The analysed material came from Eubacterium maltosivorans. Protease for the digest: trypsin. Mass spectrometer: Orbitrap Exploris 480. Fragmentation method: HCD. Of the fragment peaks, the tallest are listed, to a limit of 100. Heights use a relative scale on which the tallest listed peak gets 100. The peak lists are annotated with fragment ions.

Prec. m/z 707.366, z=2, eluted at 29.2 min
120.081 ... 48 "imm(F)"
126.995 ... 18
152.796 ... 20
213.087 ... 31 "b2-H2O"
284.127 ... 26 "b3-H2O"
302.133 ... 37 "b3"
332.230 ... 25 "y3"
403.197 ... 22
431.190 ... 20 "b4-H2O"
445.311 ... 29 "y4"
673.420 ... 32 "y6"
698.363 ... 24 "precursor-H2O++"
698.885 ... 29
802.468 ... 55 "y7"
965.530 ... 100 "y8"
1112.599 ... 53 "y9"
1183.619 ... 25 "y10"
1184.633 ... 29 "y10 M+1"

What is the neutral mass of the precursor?
It is 1412.717 Da, since (m/z − 1.00728) × 2 gives that value.

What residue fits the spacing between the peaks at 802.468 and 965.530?
The spacing comes out at 163.062. That corresponds to tyrosine (Y), residue mass 163.063.

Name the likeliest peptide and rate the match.
ETAFYEDILGKK
How sure: almost certain
Could also be: -